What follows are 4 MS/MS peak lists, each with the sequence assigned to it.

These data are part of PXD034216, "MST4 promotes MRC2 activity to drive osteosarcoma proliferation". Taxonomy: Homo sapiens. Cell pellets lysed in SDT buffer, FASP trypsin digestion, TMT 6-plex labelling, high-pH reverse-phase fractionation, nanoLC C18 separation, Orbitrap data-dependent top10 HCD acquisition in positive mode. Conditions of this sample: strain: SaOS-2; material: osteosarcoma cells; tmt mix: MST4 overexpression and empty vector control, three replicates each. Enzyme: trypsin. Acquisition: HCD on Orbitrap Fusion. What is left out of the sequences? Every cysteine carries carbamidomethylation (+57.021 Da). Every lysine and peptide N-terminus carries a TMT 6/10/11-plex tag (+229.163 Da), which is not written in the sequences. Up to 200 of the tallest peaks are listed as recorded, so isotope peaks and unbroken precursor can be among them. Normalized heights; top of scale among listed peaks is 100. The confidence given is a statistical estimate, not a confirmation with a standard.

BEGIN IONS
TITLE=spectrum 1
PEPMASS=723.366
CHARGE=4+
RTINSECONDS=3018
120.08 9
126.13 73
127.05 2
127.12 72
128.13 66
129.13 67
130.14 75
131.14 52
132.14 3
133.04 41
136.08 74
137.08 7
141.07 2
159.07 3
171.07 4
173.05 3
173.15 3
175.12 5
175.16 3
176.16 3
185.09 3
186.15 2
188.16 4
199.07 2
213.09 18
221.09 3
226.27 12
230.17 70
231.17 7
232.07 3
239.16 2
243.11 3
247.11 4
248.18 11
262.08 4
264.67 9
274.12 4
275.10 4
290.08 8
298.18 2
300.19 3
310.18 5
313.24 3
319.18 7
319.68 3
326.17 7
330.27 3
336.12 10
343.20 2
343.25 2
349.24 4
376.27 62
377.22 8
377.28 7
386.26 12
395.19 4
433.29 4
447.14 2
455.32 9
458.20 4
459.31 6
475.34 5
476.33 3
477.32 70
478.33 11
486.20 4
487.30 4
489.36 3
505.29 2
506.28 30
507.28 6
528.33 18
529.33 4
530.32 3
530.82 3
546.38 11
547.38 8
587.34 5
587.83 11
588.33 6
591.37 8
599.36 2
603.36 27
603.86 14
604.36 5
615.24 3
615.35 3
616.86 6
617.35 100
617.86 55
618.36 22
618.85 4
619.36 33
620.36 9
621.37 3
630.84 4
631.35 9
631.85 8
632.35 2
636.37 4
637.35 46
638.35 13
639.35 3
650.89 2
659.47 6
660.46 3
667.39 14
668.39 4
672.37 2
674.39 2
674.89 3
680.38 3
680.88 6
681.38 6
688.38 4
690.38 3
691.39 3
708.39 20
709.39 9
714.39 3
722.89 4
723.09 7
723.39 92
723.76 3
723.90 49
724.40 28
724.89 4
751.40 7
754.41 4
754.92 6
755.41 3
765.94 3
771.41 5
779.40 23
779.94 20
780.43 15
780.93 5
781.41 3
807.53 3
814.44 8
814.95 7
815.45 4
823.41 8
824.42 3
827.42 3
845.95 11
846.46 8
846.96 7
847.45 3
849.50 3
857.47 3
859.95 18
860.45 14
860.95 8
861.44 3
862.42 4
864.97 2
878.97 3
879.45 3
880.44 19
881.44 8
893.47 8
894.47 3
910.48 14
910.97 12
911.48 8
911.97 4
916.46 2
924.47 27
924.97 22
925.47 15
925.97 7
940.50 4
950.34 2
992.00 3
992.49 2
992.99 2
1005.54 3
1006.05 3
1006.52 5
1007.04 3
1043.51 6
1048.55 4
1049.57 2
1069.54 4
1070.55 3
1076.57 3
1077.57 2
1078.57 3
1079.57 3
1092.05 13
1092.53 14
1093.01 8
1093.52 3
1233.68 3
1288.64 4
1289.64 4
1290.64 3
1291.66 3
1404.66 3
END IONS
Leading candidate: FELCPKPDLCEYGDACTK 0.99
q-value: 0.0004
Measured neutral mass: 2889.435 Da
Order not shown by the fragments: F1-E2, P5-K6, P7-L9
Ion assignments:
y1: 376.27
y2: 477.32
y2 2+: 239.16
y3: 637.35
y3 2+: 319.18
y4: 708.39
y5: 823.41
y6: 880.44
y7: 1043.51
b2: 506.28
b3: 619.36
b4: 779.40
b6 2+: 617.35
b9 2+: 779.94
b10 2+: 859.95
b11 2+: 924.47
y2-H2O: 459.31
y3-H2O 2+: 310.18
y4-H2O: 690.38
y6-H2O: 862.42
b8-H2O 2+: 714.39
a1: 349.24
a3: 591.37
a4: 751.40
int. GD: 173.05
int. PD-CO: 185.09
int. PD: 213.09
int. YG: 221.09
int. AC: 232.07
int. CT: 262.08
int. LC: 274.12
int. CE: 290.08
int. PDL: 326.17
int. YGD: 336.12
int. PK: 455.32
int. PDLC: 486.20
int. CPK: 615.35
int. PKPD: 667.39
immonium F: 120.08
immonium C(cam): 133.04
immonium Y: 136.08
tag ion: 230.17
reporter ion: 126.13
reporter ion: 127.12
reporter ion: 128.13
reporter ion: 129.13
reporter ion: 130.14
reporter ion: 131.14
reporter ion 13C: 132.14
immonium Y 13C: 137.08
tag ion 13C: 231.17
y3 2+ 13C: 319.68
y1 13C: 377.28
b2 13C: 507.28
b6 2+ 13C: 617.86
b6 2+ 13C2: 618.36
b6 2+ 13C3: 618.85
b3 13C: 620.36
b3 13C2: 621.37
y3 13C: 638.35
y3 13C2: 639.35
int. PKPD 13C: 668.39
y4 13C: 709.39
y5 13C: 824.42
b10 2+ 13C: 860.45
b10 2+ 13C2: 860.95
y6 13C: 881.44
b11 2+ 13C: 924.97
b11 2+ 13C2: 925.47

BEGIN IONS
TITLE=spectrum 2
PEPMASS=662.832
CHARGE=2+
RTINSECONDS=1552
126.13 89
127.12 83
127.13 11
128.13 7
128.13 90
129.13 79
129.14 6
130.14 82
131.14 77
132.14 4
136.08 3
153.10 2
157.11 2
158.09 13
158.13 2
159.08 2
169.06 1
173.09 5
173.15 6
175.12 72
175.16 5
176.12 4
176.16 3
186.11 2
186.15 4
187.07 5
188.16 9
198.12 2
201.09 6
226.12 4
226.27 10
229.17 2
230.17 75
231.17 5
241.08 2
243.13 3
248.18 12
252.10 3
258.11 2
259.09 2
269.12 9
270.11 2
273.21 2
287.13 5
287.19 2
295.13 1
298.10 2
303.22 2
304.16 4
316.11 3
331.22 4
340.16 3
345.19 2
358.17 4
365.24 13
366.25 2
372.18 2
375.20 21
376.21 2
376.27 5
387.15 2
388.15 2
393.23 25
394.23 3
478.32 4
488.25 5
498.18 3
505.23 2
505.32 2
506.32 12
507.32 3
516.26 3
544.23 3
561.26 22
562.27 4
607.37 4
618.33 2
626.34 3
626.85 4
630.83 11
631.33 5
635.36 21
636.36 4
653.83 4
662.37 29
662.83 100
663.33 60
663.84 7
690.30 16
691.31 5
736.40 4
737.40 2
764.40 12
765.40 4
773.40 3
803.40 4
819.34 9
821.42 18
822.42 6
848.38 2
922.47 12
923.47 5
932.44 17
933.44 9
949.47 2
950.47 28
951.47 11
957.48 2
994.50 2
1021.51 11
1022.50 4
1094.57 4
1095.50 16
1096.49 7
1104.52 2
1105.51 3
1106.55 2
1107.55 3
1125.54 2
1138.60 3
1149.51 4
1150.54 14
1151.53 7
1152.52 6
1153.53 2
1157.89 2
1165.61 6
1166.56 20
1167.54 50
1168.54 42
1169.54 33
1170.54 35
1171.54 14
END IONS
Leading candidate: YLEEGEAER 0.99
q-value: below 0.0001
Measured neutral mass: 1323.649 Da
Order not shown by the fragments: none
Ion assignments:
y1: 175.12
y2: 304.16
y3: 375.20
y5: 561.26
y6: 690.30
y7: 819.34
y8: 932.44
b1: 393.23
b2: 506.32
b3: 635.36
b4: 764.40
b5: 821.42
b6: 950.47
b7: 1021.51
b8: 1150.54
y1-H2O: 157.11
y1-NH3: 158.09
y2-NH3: 287.13
y3-NH3: 358.17
y5-NH3: 544.23
b5-H2O: 803.40
a1: 365.24
a2: 478.32
a3: 607.37
a4: 736.40
a6: 922.47
precursor-H2O 2+: 653.83
precursor 2+: 662.83
int. EG-CO: 159.08
int. EG-H2O: 169.06
int. EA-CO: 173.09
int. EG: 187.07
int. EA: 201.09
int. EE-H2O: 241.08
int. LE: 243.13
int. GEA: 258.11
int. EE: 259.09
int. EEG-H2O: 298.10
int. EEG: 316.11
int. EGEA: 387.15
immonium Y: 136.08
tag ion: 230.17
reporter ion: 126.13
reporter ion: 127.12
reporter ion: 127.13
reporter ion: 128.13
reporter ion: 128.13
reporter ion: 129.13
reporter ion: 129.14
reporter ion: 130.14
reporter ion: 131.14
reporter ion 13C: 132.14
y1 13C: 176.12
tag ion 13C: 231.17
b1 13C: 394.23
b2 13C: 507.32
y5 13C: 562.27
b3 13C: 636.36
precursor 2+ 13C: 663.33
y6 13C: 691.31
a4 13C: 737.40
b4 13C: 765.40
b5 13C: 822.42
a6 13C: 923.47
y8 13C: 933.44
b6 13C: 951.47
b8 13C: 1151.53

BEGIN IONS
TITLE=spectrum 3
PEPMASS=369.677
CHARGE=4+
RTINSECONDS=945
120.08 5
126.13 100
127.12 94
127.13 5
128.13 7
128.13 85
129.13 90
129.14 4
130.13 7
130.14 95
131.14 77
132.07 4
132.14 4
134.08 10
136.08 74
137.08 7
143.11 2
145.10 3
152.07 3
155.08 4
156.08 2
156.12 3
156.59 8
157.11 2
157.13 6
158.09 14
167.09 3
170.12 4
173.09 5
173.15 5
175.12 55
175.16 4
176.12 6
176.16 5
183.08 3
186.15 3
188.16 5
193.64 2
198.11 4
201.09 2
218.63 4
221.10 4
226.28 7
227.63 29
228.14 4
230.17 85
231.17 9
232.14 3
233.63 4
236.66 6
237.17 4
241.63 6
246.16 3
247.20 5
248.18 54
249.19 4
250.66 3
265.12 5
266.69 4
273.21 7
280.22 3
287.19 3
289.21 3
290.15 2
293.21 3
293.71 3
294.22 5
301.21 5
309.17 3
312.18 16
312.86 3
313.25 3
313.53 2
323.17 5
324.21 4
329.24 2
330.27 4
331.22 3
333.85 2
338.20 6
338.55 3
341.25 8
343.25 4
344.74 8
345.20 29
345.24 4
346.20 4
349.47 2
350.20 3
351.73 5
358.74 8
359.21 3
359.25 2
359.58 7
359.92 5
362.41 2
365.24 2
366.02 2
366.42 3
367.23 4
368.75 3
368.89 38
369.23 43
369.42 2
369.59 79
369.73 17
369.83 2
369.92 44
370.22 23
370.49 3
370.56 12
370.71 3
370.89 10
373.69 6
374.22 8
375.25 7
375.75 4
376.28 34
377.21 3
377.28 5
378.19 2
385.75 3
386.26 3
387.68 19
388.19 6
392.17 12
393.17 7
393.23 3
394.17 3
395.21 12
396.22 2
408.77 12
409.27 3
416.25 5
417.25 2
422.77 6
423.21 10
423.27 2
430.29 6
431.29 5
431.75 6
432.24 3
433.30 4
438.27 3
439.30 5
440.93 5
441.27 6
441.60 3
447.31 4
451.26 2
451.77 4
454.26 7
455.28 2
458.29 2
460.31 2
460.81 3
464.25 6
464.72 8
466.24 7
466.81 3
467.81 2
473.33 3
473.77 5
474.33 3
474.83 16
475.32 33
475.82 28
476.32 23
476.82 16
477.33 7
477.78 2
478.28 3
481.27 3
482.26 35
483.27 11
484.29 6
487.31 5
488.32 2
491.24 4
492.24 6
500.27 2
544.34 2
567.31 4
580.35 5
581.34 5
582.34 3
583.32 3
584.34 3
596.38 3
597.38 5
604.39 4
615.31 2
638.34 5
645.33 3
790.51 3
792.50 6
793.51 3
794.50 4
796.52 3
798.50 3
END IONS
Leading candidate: DHYEATAM[Oxidation]HR 0.98
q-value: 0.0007
Measured neutral mass: 1474.679 Da
Order not shown by the fragments: T6-M8
Ion assignments:
y1: 175.12
y2: 312.18
y2 2+: 156.59
b1: 345.20
b2: 482.26
b2 2+: 241.63
b3: 645.33
b3 2+: 323.17
b4 2+: 387.68
b5 2+: 423.21
y1-H2O: 157.11
y1-NH3: 158.09
y3-CH4SO: 395.21
b6-H2O 2+: 464.72
a2: 454.26
immonium Y: 136.08
tag ion: 230.17
reporter ion: 126.13
reporter ion: 127.12
reporter ion: 127.13
reporter ion: 128.13
reporter ion: 128.13
reporter ion: 129.13
reporter ion: 129.14
reporter ion: 130.13
reporter ion: 130.14
reporter ion: 131.14
reporter ion 13C: 132.14
immonium Y 13C: 137.08
y1 13C: 176.12
tag ion 13C: 231.17
b1 13C: 346.20
b4 2+ 13C: 388.19
y3-CH4SO 13C: 396.22

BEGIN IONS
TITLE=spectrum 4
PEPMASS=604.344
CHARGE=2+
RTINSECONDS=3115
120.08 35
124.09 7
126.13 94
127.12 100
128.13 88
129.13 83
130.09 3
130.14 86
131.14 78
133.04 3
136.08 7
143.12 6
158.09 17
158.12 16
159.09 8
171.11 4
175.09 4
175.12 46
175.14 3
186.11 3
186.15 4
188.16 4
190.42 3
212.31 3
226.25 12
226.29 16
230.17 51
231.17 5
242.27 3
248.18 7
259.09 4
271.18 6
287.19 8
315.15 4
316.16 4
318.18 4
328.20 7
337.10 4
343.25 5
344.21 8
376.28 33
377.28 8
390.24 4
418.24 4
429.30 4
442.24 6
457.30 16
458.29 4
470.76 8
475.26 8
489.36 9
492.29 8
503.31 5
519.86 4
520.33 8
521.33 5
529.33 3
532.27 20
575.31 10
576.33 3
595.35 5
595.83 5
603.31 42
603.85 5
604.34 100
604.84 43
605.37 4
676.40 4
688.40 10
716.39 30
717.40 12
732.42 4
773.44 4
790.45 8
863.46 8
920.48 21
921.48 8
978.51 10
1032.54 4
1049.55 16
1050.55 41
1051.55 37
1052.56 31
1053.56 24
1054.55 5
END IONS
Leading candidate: GMNALFGLR 0.99
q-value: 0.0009
Measured neutral mass: 1206.673 Da
Order not shown by the fragments: A4-L5
Ion assignments:
y1: 175.12
y4: 492.29
y6: 676.40
y7: 790.45
b1: 287.19
b2: 418.24
b3: 532.27
b5: 716.39
b6: 863.46
b7: 920.48
y1-NH3: 158.09
y2-NH3: 271.18
y3-NH3: 328.20
y4-NH3: 475.26
y7-NH3: 773.44
a2: 390.24
a5: 688.40
precursor-NH3 2+: 595.83
precursor 2+: 604.34
int. LFG: 318.18
immonium F: 120.08
tag ion: 230.17
reporter ion: 126.13
reporter ion: 127.12
reporter ion: 128.13
reporter ion: 129.13
reporter ion: 130.14
reporter ion: 131.14
tag ion 13C: 231.17
precursor 2+ 13C: 604.84
b5 13C: 717.40
b7 13C: 921.48